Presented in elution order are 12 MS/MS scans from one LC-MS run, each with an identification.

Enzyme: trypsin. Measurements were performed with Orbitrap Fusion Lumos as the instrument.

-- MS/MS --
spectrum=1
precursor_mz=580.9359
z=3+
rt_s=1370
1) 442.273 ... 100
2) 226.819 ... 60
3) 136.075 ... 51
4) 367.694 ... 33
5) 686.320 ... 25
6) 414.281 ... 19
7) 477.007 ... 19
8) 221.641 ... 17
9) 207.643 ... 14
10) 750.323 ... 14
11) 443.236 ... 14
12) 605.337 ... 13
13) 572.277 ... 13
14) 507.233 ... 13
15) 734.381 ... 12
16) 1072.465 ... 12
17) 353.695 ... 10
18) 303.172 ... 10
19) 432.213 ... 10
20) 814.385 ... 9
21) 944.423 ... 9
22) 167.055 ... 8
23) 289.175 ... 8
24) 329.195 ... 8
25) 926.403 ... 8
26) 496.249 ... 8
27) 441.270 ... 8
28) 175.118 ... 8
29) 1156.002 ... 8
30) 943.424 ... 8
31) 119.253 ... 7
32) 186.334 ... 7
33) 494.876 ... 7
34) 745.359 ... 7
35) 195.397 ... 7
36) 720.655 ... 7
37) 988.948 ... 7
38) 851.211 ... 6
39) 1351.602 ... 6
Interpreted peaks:
175.12	y1 +R
507.23	y4 +NAM[Oxidation]
750.32	y6 +NE
442.27	b1 +[TMTpro]-H
221.64	b1++
605.34	b2 +Y
303.17	b2++
734.38	b3 +E
367.69	b3++
432.21	b4++ +E
496.25	b5++ +Q
329.20	y3-CH4SO
443.24	y4-CH4SO
572.28	y5-CH4SO
686.32	y6-CH4SO
814.39	y7-CH4SO
943.42	y8-CH4SO
1072.47	y9-CH4SO
414.28	a1
136.08	Imm-Y
944.42	y8-CH4SO iso1
Likeliest peptide: [TMTpro]-HYEEQNENAM[Oxidation]R - 0.99
Calculated mass: 1739.7858 Da
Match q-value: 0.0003

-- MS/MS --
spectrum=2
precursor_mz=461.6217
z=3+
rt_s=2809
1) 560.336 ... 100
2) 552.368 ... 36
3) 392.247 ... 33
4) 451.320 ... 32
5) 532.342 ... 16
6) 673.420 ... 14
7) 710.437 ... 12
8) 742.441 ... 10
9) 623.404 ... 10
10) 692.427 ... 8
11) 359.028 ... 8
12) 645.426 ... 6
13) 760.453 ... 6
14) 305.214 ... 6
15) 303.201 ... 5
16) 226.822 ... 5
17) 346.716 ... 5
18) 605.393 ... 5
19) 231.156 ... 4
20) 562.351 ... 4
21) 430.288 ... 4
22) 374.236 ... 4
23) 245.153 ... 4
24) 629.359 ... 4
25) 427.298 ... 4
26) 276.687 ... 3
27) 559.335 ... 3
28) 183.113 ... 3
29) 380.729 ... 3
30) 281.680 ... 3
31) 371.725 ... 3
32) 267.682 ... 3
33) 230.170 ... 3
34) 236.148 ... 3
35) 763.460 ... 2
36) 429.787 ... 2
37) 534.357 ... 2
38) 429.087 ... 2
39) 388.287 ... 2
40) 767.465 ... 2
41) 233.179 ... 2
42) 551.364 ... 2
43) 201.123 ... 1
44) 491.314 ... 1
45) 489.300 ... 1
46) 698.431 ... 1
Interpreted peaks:
451.32	y1 +K[TMTpro]
552.37	y2 +T
276.69	y2++
623.40	y3 +A
710.44	y4 +S
392.25	b1 +[TMTpro]-S
489.30	b2 +P
560.34	b3 +A
673.42	b4 +I
760.45	b5 +S
534.36	y2-H2O
267.68	y2-H2O++
605.39	y3-H2O
303.20	y3-H2O++
692.43	y4-H2O
346.72	y4-H2O++
742.44	b5-H2O
532.34	a3
645.43	a4
183.11	internal-IS-H2O
201.12	internal-IS
305.21	tag ion
Likeliest peptide: [TMTpro]-SPAISATK[TMTpro] - 0.99
Calculated mass: 1381.8426 Da
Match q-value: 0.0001

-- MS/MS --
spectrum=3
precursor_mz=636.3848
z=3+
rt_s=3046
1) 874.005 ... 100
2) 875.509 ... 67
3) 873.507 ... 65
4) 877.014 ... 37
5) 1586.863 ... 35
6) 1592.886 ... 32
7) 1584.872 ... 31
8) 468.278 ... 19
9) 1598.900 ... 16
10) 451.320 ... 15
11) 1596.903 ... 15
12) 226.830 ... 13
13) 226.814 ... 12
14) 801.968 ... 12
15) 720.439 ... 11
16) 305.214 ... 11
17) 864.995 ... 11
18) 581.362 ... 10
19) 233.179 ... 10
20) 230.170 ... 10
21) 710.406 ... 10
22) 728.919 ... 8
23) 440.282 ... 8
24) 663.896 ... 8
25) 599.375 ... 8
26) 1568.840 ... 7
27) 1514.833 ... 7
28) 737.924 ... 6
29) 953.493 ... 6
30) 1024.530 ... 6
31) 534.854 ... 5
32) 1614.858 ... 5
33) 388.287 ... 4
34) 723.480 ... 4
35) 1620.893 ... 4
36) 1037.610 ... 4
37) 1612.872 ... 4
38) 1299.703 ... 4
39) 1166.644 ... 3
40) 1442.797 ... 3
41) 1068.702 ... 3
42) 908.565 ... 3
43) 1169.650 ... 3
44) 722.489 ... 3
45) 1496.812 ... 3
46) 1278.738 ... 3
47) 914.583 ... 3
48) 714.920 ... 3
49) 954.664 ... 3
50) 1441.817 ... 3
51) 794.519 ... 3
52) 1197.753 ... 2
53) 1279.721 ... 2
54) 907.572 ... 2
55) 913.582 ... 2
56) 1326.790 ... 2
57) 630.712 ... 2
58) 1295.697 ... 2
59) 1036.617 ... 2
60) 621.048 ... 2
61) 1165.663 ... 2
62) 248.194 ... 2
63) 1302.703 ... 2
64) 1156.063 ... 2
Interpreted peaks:
451.32	y1 +K[TMTpro]
954.66	y3 +AK[TMTpro]
1068.70	y4 +N
534.85	y4++
1197.75	y5 +E
599.38	y5++
1326.79	y6 +E
663.90	y6++
720.44	y7++ +L
468.28	b1 +[TMTpro]-Y
581.36	b2 +L
710.41	b3 +E
953.49	b5 +EN
1024.53	b6 +A
728.92	b7++ +K[TMTpro]
440.28	a1
630.71	precursor-NH3+++
305.21	tag ion
Likeliest peptide: [TMTpro]-YLEENAK[TMTpro]K[TMTpro] - 0.99
Calculated mass: 1906.1345 Da
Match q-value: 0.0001

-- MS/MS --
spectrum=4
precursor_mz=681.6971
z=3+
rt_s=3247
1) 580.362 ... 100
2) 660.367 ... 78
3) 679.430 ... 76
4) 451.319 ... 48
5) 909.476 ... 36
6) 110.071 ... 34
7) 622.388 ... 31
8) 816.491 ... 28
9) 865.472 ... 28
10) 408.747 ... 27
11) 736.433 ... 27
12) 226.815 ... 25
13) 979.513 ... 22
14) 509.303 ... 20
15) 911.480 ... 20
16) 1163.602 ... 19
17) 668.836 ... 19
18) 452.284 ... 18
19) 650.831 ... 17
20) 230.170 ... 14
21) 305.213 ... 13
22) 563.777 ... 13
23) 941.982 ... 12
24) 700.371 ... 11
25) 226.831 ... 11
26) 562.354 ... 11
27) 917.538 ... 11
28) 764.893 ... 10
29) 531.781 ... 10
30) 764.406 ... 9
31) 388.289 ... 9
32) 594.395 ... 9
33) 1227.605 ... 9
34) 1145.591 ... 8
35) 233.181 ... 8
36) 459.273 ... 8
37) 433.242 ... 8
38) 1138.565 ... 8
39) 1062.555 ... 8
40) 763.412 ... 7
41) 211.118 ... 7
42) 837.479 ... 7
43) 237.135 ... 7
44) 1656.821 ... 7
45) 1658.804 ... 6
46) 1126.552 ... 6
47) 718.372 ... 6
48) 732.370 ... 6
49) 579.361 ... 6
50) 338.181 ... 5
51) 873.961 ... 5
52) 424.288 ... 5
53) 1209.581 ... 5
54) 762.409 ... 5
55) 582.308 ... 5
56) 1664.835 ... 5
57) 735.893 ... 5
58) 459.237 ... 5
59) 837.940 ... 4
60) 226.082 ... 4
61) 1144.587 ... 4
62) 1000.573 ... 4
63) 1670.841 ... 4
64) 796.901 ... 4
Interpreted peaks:
451.32	y1 +K[TMTpro]
580.36	y2 +E
679.43	y3 +V
816.49	y4 +H
408.75	y4++
917.54	y5 +T
459.27	y5++
452.28	b1 +[TMTpro]-F
509.30	b2 +G
622.39	b3 +I
736.43	b4 +N
865.47	b5 +E
979.51	b6 +N
1126.55	b7 +M[Oxidation]
1227.61	b8 +T
732.37	b10++ +HV
562.35	y2-H2O
1000.57	y6-CH4SO
1062.56	b7-CH4SO
1163.60	b8-CH4SO
1209.58	b8-H2O
424.29	a1
594.40	a3
837.48	a5
660.37	precursor-CH4SO+++
237.14	internal-HV
338.18	internal-THV
110.07	Imm-H
305.21	tag ion
Likeliest peptide: [TMTpro]-FGINENM[Oxidation]THVEK[TMTpro] - 0.99
Calculated mass: 2042.0752 Da
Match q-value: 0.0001

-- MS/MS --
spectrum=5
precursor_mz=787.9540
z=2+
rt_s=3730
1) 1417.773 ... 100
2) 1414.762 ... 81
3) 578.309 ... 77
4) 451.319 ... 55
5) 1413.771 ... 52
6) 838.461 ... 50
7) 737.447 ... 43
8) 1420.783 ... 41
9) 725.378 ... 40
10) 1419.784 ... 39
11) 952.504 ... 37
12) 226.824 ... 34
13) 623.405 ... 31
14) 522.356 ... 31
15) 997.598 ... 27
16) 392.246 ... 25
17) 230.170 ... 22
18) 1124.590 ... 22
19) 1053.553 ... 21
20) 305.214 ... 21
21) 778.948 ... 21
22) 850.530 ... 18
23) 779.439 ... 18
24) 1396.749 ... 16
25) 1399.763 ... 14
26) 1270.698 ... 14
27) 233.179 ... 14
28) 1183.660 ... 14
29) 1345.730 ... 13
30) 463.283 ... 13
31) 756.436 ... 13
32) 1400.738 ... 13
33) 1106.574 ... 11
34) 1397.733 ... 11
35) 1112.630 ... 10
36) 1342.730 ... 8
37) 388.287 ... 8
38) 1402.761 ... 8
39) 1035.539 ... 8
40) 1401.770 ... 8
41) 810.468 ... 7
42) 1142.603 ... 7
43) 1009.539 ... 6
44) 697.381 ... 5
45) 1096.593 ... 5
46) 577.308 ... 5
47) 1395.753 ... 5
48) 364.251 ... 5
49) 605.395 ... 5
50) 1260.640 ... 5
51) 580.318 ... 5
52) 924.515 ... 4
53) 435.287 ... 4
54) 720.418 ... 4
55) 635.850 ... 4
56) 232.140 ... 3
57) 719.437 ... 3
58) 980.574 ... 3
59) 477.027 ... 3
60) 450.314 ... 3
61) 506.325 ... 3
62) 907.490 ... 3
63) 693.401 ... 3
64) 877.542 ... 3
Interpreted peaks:
451.32	y1 +K[TMTpro]
522.36	y2 +A
623.41	y3 +T
737.45	y4 +N
850.53	y5 +L
997.60	y6 +F
1112.63	y7 +D
1183.66	y8 +A
392.25	b1 +[TMTpro]-S
463.28	b2 +A
578.31	b3 +D
725.38	b4 +F
838.46	b5 +L
952.50	b6 +N
1053.55	b7 +T
1124.59	b8 +A
605.40	y3-H2O
719.44	y4-H2O
720.42	y4-NH3
980.57	y6-NH3
1035.54	b7-H2O
1106.57	b8-H2O
364.25	a1
435.29	a2
697.38	a4
810.47	a5
924.52	a6
1096.59	a8
778.95	precursor-H2O++
779.44	precursor-NH3++
305.21	tag ion
Likeliest peptide: [TMTpro]-SADFLNTAK[TMTpro] - 0.99
Calculated mass: 1573.8961 Da
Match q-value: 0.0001

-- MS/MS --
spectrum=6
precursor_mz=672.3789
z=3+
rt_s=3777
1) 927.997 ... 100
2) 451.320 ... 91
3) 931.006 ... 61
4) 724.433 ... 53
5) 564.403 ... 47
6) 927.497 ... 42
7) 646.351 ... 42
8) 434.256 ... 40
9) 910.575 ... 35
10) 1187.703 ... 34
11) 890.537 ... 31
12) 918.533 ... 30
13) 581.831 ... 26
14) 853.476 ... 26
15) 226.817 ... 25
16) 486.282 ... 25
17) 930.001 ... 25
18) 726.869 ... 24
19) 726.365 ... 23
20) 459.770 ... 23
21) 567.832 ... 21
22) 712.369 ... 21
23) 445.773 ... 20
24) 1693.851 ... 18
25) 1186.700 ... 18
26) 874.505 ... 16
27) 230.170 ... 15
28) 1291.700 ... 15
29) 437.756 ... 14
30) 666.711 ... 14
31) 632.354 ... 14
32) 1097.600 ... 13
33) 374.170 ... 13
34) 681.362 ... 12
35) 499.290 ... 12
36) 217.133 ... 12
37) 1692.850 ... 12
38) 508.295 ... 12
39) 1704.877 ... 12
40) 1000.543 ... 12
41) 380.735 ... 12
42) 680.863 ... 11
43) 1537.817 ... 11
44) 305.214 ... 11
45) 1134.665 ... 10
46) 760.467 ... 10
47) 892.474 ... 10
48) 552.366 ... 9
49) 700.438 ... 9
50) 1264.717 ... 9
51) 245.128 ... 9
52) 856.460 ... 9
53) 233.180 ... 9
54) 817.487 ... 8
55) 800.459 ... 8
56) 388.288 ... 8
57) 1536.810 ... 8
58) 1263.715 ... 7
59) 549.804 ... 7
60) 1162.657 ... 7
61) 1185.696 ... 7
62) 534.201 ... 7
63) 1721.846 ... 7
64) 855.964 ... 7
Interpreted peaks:
451.32	y1 +K[TMTpro]
564.40	y2 +L
724.43	y3 +C[Carbamidomethyl]
853.48	y4 +E
1000.54	y5 +F
1097.60	y6 +P
760.47	b4
380.74	b4++
817.49	b5 +G
918.53	b6 +T
459.77	b6++
508.30	b7++ +P
1162.66	b8 +F
581.83	b8++
1291.70	b9 +E
646.35	b9++
726.37	b10++ +C[Carbamidomethyl]
1536.81	y11-H2O
800.46	b5-NH3
499.29	b7-H2O++
890.54	a6
1134.67	a8
666.71	precursor-NH3+++
374.17	internal-PFE
534.20	internal-PFEC[Carbamidomethyl]
305.21	tag ion
726.87	b10++ iso1
1537.82	y11-H2O iso1
Likeliest peptide: [TMTpro]-RAVEGTPFEC[Carbamidomethyl]LK[TMTpro] - 0.99
Calculated mass: 2014.1167 Da
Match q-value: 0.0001

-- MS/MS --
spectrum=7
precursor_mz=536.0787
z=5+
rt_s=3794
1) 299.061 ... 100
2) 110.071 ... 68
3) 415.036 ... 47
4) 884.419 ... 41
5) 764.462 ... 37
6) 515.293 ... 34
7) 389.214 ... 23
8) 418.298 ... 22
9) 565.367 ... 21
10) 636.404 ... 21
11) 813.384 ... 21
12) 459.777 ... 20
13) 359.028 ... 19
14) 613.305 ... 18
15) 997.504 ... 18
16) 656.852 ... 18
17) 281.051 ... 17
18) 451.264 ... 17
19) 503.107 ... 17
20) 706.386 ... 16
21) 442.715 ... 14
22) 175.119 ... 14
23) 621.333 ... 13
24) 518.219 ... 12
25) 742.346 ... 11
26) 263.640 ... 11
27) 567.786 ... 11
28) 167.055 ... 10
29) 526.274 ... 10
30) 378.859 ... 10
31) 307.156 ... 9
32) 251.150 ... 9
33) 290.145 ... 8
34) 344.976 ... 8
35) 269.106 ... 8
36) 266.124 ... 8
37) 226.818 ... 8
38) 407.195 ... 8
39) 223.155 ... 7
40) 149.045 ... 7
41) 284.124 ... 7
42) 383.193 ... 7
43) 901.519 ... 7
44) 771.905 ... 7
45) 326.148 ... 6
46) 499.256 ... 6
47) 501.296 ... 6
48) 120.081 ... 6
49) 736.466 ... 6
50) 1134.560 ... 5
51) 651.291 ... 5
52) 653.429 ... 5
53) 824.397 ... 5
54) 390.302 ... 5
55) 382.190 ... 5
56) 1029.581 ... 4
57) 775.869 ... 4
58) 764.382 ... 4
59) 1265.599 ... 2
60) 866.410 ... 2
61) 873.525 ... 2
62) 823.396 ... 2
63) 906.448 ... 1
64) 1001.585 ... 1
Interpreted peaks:
175.12	y1 +R
290.15	y2 +D
389.21	y3 +V
526.27	y4 +H
263.64	y4++
613.31	y5 +S
307.16	y5++
742.35	y6 +E
813.38	y7 +A
407.20	y7++
884.42	y8 +A
442.72	y8++
997.50	y9 +L
499.26	y9++
1134.56	y10 +H
567.79	y10++
378.86	y10+++
1265.60	y11 +M
775.87	y14++ +DAV
824.40	y15++ +P
418.30	b1 +[TMTpro]-I
565.37	b2 +F
636.40	b3 +A
764.46	b4 +Q
901.52	b5 +H
451.26	b5++
1029.58	b6 +Q
515.29	b6++
621.33	b8++ +PD
656.85	b9++ +A
706.39	b10++ +V
771.91	b11++ +M
866.41	y8-H2O
390.30	a1
736.47	a4
873.53	a5
1001.59	a6
223.16	internal-HL-CO
251.15	internal-HL
266.12	internal-QH
269.11	internal-MH
284.12	internal-PDA
382.19	internal-MHL
383.19	internal-PDAV
651.29	internal-PDAVMH
110.07	Imm-H
120.08	Imm-F
Likeliest peptide: [TMTpro]-IFAQHQPDAVMHLAAESHVDR - 0.99
Calculated mass: 2675.3563 Da
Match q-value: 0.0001

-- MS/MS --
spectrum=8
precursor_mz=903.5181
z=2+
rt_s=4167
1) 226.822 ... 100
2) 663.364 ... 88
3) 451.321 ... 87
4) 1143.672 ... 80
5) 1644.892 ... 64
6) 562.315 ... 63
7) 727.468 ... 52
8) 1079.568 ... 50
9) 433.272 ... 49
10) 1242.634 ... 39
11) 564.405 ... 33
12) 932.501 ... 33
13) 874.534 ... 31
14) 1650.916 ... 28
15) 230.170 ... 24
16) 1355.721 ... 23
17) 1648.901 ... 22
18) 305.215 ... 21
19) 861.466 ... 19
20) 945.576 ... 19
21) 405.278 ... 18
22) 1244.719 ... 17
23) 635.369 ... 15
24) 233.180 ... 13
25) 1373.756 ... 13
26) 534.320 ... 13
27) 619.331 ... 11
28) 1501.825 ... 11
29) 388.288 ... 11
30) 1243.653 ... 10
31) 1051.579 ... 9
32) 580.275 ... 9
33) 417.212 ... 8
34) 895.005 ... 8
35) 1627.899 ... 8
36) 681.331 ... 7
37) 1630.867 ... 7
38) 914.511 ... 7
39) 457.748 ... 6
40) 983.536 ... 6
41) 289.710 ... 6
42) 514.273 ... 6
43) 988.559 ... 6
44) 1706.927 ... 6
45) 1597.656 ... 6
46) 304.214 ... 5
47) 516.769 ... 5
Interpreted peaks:
451.32	y1 +K[TMTpro]
564.41	y2 +I
727.47	y3 +Y
874.53	y4 +F
945.58	y5 +A
1143.67	y7 +PT
1244.72	y8 +T
1373.76	y9 +E
433.27	b1 +[TMTpro]-Q
562.32	b2 +E
663.36	b3 +T
861.47	b5 +PT
932.50	b6 +A
1079.57	b7 +F
1242.63	b8 +Y
1355.72	b9 +I
405.28	a1
534.32	a2
635.37	a3
1051.58	a7
895.01	precursor-NH3++
417.21	internal-PTAF
580.28	internal-PTAFY
305.22	tag ion
Likeliest peptide: [TMTpro]-QETPTAFYIK[TMTpro] - 0.99
Calculated mass: 1805.0220 Da
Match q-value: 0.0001

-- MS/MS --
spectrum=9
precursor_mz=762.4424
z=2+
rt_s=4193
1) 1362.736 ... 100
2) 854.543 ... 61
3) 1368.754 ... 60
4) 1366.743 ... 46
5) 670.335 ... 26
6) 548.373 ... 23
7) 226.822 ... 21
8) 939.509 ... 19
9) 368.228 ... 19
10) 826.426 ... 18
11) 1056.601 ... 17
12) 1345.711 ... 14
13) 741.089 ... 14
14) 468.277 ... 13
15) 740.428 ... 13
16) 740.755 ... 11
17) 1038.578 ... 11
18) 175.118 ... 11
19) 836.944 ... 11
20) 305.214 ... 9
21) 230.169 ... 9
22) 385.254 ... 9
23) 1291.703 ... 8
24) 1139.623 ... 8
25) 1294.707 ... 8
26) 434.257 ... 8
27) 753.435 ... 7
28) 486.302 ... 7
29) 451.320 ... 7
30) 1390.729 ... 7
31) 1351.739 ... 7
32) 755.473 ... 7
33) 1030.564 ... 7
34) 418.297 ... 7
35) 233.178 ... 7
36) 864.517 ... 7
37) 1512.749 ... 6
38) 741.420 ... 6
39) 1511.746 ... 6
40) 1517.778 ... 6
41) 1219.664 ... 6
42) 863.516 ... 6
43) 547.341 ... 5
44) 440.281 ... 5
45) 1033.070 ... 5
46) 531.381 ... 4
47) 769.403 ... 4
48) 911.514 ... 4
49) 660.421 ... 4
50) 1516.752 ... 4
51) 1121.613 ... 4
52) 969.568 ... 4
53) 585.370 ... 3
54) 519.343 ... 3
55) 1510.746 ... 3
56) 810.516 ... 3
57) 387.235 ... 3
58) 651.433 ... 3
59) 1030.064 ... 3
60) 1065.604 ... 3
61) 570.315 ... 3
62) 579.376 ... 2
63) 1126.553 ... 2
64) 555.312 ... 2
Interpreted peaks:
175.12	y1 +R
385.25	y3 +PL
486.30	y4 +T
585.37	y5 +V
755.47	y7 +GL
854.54	y8 +V
969.57	y9 +D
1056.60	y10 +S
468.28	b1 +[TMTpro]-Y
555.31	b2 +S
670.34	b3 +D
769.40	b4 +V
826.43	b5 +G
939.51	b6 +L
1038.58	b7 +V
1139.62	b8 +T
368.23	y3-NH3
1121.61	b8-H2O
440.28	a1
911.51	a6
753.44	precursor-H2O++
305.21	tag ion
Likeliest peptide: [TMTpro]-YSDVGLVTPLR - 0.99
Calculated mass: 1522.8680 Da
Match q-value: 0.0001

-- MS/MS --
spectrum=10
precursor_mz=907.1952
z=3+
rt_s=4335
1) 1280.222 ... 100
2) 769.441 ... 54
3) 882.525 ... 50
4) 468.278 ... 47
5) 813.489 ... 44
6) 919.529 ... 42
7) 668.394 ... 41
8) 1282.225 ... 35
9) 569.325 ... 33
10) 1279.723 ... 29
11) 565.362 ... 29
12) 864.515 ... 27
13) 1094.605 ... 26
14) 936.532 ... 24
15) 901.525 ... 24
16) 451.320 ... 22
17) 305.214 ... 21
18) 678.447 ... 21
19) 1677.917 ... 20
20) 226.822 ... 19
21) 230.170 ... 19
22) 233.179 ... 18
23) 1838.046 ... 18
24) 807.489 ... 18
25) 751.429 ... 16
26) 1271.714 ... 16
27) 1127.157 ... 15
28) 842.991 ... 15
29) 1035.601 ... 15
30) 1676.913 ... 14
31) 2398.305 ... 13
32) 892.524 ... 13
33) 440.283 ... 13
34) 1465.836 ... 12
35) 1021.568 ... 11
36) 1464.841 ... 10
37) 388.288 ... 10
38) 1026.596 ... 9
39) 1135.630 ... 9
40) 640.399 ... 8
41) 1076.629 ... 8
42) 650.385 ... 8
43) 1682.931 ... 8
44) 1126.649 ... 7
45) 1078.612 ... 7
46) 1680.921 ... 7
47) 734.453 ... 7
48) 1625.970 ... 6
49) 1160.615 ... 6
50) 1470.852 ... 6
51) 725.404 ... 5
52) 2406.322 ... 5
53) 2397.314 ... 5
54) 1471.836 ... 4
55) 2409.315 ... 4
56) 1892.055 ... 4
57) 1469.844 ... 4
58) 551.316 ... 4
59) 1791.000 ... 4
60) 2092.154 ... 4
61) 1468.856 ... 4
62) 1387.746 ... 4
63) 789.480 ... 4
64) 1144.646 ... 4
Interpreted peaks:
451.32	y1 +K[TMTpro]
565.36	y2 +N
678.45	y3 +L
807.49	y4 +E
936.53	y5 +E
1035.60	y6 +V
734.45	y7++ +K[TMTpro]
1625.97	y9 +GT
813.49	y9++
1838.05	y11 +PD
919.53	y11++
1026.60	y13++ +TL
1126.65	y15++ +TV
468.28	b1 +[TMTpro]-Y
569.33	b2 +T
668.39	b3 +V
769.44	b4 +T
882.53	b5 +L
1094.61	b7 +PD
842.99	b10++ +GTK[TMTpro]
892.52	b11++ +V
1021.57	b13++ +EE
789.48	y4-H2O
551.32	b2-H2O
650.39	b3-H2O
751.43	b4-H2O
864.52	b5-H2O
440.28	a1
640.40	a3
901.53	precursor-NH3+++
305.21	tag ion
1127.16	y15++ iso1
Likeliest peptide: [TMTpro]-YTVTLPDGTK[TMTpro]VEELNK[TMTpro] - 0.99
Calculated mass: 2718.5625 Da
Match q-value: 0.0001

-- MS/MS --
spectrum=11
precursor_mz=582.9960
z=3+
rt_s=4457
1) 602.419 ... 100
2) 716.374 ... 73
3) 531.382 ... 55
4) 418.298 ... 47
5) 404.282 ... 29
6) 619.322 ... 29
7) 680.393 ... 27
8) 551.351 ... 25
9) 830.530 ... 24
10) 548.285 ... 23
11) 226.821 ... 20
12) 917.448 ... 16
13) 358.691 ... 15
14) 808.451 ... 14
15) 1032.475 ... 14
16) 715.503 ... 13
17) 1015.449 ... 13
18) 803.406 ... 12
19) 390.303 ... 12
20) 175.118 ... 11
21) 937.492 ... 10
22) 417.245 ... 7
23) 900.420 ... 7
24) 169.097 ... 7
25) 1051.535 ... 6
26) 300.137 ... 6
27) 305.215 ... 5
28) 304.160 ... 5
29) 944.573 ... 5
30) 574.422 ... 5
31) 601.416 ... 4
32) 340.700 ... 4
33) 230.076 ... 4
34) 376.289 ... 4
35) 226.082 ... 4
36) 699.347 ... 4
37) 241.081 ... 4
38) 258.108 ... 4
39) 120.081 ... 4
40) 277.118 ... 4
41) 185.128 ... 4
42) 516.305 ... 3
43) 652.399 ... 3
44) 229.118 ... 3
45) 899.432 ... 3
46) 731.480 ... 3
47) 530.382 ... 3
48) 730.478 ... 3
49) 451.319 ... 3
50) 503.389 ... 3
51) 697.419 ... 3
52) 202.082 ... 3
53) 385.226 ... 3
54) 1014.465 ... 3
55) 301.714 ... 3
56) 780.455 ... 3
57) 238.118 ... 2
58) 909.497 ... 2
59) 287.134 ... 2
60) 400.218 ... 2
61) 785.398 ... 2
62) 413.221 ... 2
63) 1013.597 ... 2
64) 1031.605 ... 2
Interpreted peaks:
175.12	y1 +R
304.16	y2 +E
417.25	y3 +I
548.29	y4 +M
619.32	y5 +A
716.37	y6 +P
358.69	y6++
803.41	y7 +S
917.45	y8 +N
1032.48	y9 +D
418.30	b1 +[TMTpro]-I
531.38	b2 +I
602.42	b3 +A
715.50	b4 +I
830.53	b5 +D
944.57	b6 +N
1031.61	b7 +S
287.13	y2-NH3
400.22	y3-NH3
699.35	y6-NH3
785.40	y7-H2O
899.43	y8-H2O
900.42	y8-NH3
1014.47	y9-H2O
1015.45	y9-NH3
1013.60	b7-H2O
390.30	a1
503.39	a2
574.42	a3
169.10	internal-PA
185.13	internal-IA
202.08	internal-NS
229.12	internal-ID
230.08	internal-DN
300.14	internal-PAM
413.22	internal-PAMI
305.22	tag ion
Likeliest peptide: [TMTpro]-IIAIDNSPAMIER - 0.99
Calculated mass: 1745.9670 Da
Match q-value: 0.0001

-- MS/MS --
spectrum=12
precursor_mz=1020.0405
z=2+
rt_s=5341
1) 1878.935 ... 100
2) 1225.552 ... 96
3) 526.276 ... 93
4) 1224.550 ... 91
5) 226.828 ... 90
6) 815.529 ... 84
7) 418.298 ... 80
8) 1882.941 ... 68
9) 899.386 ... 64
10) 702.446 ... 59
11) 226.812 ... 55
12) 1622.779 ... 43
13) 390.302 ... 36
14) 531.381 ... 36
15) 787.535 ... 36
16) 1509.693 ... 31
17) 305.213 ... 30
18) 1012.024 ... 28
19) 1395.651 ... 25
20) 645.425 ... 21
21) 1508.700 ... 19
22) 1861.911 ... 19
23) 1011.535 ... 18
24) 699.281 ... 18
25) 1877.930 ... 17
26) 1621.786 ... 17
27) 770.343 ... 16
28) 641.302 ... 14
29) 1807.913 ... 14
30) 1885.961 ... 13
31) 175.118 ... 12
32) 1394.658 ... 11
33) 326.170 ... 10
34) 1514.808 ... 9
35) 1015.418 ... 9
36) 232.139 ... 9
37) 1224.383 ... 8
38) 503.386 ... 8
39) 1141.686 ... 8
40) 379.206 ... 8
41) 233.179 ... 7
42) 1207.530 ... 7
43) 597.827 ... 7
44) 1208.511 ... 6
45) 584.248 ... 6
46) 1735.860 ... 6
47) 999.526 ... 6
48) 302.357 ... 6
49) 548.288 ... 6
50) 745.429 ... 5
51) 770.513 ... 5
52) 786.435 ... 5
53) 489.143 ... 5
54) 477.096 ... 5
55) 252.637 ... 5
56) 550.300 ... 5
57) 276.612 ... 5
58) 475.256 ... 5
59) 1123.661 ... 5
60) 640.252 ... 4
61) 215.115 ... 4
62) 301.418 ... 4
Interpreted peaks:
175.12	y1 +R
232.14	y2 +G
379.21	y3 +F
526.28	y4 +F
641.30	y5 +D
770.34	y6 +E
899.39	y7 +E
1224.55	y10 +PID
1394.66	y12 +GI
1508.70	y13 +N
1621.79	y14 +L
418.30	b1 +[TMTpro]-L
531.38	b2 +L
645.43	b3 +N
702.45	b4 +G
815.53	b5 +I
215.12	y2-NH3
1207.53	y10-NH3
1123.66	b8-NH3
390.30	a1
503.39	a2
787.54	a5
1011.54	precursor-NH3++
326.17	internal-PID
489.14	internal-DEED
699.28	internal-PIDEED
305.21	tag ion
1225.55	y10 iso1
1509.69	y13 iso1
Likeliest peptide: [TMTpro]-LLNGIPIDEEDFFGR - 0.99
Calculated mass: 2038.0696 Da
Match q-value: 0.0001